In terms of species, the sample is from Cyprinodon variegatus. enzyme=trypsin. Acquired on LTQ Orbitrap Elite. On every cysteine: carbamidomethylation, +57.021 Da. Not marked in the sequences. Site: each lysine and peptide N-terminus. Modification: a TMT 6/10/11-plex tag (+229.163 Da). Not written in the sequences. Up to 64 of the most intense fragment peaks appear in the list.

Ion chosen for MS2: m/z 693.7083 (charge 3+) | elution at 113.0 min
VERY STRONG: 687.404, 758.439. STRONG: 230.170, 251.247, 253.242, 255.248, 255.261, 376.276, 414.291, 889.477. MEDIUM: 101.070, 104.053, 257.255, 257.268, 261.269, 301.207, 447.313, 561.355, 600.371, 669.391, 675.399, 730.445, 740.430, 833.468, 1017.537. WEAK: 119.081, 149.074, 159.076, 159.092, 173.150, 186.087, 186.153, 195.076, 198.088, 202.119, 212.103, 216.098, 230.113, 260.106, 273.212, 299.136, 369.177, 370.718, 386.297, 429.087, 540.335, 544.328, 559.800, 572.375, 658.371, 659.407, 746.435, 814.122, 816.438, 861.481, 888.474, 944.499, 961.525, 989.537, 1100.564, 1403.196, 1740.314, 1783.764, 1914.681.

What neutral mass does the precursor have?
By the relation M = (m/z − 1.00728) × 3, M is 2078.103 Da.

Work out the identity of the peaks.
| m/z | ion |
|---|---|
| 376.276 | y_1 |
| 447.313 | y_2 |
| 561.355 | y_3 |
| 675.399 | y_4 |
| 746.435 | y_5 |
| 833.468 | y_6 |
| 961.525 | y_7 |
| 301.207 | b_1 |
| 414.291 | b_2 |
| 600.371 | b_3 |
| 687.404 | b_4 |
| 758.439 | b_5 |
| 889.477 | b_6 |
| 1017.537 | b_7 |
| 544.328 | y_3-NH3 |
| 658.371 | y_4-NH3 |
| 816.438 | y_6-NH3 |
| 944.499 | y_7-NH3 |
| 669.391 | b_4-H2O |
| 740.430 | b_5-H2O |
| 273.212 | a_1 |
| 386.297 | a_2 |
| 572.375 | a_3 |
| 659.407 | a_4 |
| 730.445 | a_5 |
| 861.481 | a_6 |
| 989.537 | a_7 |
| 159.076 | int SA |
| 186.087 | int AN |
| 198.088 | int QS-H2O |
| 202.119 | int QT-CO |
| 212.103 | int QT-H2O |
| 216.098 | int QS |
| 230.113 | int QT |
| 260.106 | int MQ |
| 101.070 | immonium Q |
| 104.053 | immonium M |
| 159.092 | immonium W |
| 230.170 | cleaved tag |

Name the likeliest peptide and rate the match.
AIWSAMQTQSANNAK
Reliability: 0.99
Next best: none

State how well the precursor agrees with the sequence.
theoretical_mz=693.7068; error=+2.2 ppm.

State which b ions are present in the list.
b1, b2, b3, b4, b5, b6 and b7.

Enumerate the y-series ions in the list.
y1, y2, y3, y4, y5, y6 and y7.

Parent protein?
UDP-glucose ceramide glucosyltransferase-like 1 (A0A3Q2CD61), residues 794 to 808 (not unique: other genes encoding it, 1).